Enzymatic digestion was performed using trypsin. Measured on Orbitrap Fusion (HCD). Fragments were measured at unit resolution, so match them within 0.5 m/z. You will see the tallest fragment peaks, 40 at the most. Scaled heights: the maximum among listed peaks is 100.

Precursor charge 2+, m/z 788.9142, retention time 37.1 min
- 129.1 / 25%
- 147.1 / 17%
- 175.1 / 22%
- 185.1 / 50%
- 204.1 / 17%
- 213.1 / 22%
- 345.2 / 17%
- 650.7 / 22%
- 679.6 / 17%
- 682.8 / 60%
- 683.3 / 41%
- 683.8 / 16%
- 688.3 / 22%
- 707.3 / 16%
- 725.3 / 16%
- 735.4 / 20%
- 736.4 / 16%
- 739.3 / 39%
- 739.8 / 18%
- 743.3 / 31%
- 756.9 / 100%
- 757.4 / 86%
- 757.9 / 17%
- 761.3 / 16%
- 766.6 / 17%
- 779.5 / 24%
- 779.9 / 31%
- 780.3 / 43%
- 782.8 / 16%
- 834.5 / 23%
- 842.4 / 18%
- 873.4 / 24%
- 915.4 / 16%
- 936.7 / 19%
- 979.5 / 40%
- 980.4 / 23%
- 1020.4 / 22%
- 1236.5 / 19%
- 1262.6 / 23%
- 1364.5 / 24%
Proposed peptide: VIGASGIHVGTM[+15.9949]SFGK, high
Modifications: oxidation on M12
Monoisotopic mass: 1575.8079 Da
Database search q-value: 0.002
Observed mass: 1575.814 Da
Order taken from the database: G3-A4, S5-I7, G10-F14
Peak labels: 129.1 y1-H2O, 147.1 y1, 185.1 a2, 204.1 y2, 213.1 b2, 682.8 y14^2+, 725.3 y7-H2O, 735.4 b8, 739.3 y15^2+, 743.3 y7, 780.3 prec-H2O^2+, 834.5 b9, 842.4 y8, 873.4 b10-H2O, 979.5 y9, 980.4 y9 isotope, 1236.5 y12, 1364.5 y14